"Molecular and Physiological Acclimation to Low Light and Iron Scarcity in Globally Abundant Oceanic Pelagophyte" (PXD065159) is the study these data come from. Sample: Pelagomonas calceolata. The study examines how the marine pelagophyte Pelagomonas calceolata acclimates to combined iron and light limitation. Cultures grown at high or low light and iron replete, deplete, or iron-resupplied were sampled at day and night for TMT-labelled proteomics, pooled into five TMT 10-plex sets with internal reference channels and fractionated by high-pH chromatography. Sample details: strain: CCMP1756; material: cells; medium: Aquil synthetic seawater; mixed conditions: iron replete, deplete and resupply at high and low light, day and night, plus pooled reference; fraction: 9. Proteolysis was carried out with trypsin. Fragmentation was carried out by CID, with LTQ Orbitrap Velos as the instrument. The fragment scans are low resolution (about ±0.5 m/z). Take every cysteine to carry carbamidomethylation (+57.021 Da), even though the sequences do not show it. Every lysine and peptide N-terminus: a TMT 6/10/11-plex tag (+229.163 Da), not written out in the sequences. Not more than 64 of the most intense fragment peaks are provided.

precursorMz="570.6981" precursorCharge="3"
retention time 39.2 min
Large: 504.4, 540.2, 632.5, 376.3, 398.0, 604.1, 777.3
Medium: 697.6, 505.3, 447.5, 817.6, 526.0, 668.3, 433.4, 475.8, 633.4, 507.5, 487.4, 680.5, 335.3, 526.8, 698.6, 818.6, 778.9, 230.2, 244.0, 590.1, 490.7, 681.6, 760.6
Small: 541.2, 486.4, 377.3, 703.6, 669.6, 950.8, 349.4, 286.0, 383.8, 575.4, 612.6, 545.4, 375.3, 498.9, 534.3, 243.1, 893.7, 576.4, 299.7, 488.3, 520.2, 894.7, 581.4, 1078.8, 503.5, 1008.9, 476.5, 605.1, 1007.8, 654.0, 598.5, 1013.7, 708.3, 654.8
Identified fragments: {"504.4": "y2", "540.2": "b9++", "632.5": "y4", "376.3": "y1", "398.0": "b5++", "604.1": "b11++", "697.6": "b4", "505.3": "y2 M+1", "447.5": "b6++", "817.6": "y7", "668.3": "b12++", "475.8": "b7++", "633.4": "y4 M+1", "507.5": "y9++", "487.4": "y2-NH3", "680.5": "b4-NH3", "698.6": "b4 M+1", "818.6": "y7 M+1", "681.6": "b4-NH3 M+1", "760.6": "y6", "486.4": "y2-H2O", "377.3": "y1 M+1", "703.6": "y5", "669.6": "a4", "950.8": "b7", "349.4": "b4++", "575.4": "y3", "893.7": "b6", "488.3": "y2-NH3 M+1", "581.4": "b3-NH3", "1078.8": "b9", "1007.8": "b8", "598.5": "b3", "1013.7": "y9"}
Peptide matches: {"RVLVPVGGAGAQK": "99%"}
Mods: only the fixed ones
Formula: C71[13C]8H138N20[15N]2O19
Theoretical neutral mass: 1709.0718 Da
Mass error: +0.4 ppm
Intensity explained: 72%
Cleavages seen: 10 of 12
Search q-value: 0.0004
Source protein: Monogalactosyldiacylglycerol synthase (PCAL00307_LOCUS4178, A0A7S3ZNR8)
Protein positions: 322-334
Species: Pelagomonas calceolata
Residues the ladder does not order: R1-L3